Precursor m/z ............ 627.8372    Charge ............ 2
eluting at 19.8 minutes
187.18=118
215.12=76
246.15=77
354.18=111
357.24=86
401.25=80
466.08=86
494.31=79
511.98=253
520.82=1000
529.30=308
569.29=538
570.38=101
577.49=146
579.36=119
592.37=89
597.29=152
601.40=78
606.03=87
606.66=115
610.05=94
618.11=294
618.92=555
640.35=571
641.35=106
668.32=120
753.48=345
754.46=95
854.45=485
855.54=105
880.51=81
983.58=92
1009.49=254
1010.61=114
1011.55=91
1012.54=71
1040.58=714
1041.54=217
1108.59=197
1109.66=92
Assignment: TLGETIAGHEVK (0.99)
Modifications: none | Elemental formula: C54H91N15O19 | Calculated monoisotopic mass: 1253.6616 Da | Precursor error: -1.4 ppm | Backbone bonds with an ion: 10 of 11 | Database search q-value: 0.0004 | Measured neutral mass: 1253.660 Da
Identified fragments: 187.18: a2, 215.12: b2, 246.15: y2, 357.24: y3-H2O, 401.25: b4, 494.31: y4-H2O, 511.98: y10-H2O 2+, 520.82: y10 2+, 569.29: y5, 570.38: y5 M+1, 577.49: y11 2+, 597.29: b6-H2O, 618.92: precursor-H2O 2+, 640.35: y6, 641.35: y6 M+1, 668.32: b7-H2O, 753.48: y7, 754.46: y7 M+1, 854.45: y8, 855.54: y8 M+1, 880.51: b9, 983.58: y9, 1009.49: b10, 1010.61: b10 M+1, 1040.58: y10, 1041.54: y10 M+1, 1108.59: b11, 1109.66: b11 M+1

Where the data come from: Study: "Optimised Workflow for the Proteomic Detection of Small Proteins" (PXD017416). The sample under study is from Bacillus subtilis subsp. subtilis str. 168. Experimental condition: strain: 168 trp+; material: cells (intracellular proteins); extract: Lys-C digest; method: LTQ Orbitrap Elite, CID. Fragmented using CID. Low-resolution MS/MS; allow 0.5 m/z on fragment masses.